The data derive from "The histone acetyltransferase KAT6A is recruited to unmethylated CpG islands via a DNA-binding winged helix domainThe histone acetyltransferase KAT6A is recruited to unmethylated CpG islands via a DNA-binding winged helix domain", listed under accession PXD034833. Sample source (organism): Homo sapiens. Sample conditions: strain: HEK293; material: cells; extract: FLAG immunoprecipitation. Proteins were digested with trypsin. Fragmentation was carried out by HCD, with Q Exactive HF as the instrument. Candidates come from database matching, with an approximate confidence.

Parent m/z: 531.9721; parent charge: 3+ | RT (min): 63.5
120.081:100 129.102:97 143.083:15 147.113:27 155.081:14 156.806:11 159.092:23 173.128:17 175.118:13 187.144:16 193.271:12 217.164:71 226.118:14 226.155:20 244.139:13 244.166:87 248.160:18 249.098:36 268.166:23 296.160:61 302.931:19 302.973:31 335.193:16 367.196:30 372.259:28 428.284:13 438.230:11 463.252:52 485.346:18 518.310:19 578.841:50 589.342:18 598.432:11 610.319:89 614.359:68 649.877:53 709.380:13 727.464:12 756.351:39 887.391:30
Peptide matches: {"[Gln->pyro-Glu]-QALAAWDKELIKPK": "99%"}
Molecular formula: C75H120N18O20; Calculated monoisotopic mass: 1592.8926 Da; Mass error: +1.2 ppm; Species: Homo sapiens; Observed mass: 1592.894 Da
Peak identities: {"147.113": "y1+", "244.166": "y2+", "372.259": "y3+", "485.346": "y4+", "598.432": "y5+", "727.464": "y6+", "428.284": "y7++", "578.841": "y9++", "614.359": "y10++", "649.877": "y11++", "296.160": "b3+", "367.196": "b4+", "438.230": "b5+", "129.102": "y1-H2O+", "226.155": "y2-H2O+", "155.081": "a2+", "268.166": "a3+", "143.083": "int AA", "159.092": "immonium W"}
Probably mixed in: KTYTFDMVFGASTK [z=3] - y2+ 248.160, y3+ 335.193, y5+ 463.252, y6+ 610.319, b6+ 756.351, b7+ 887.391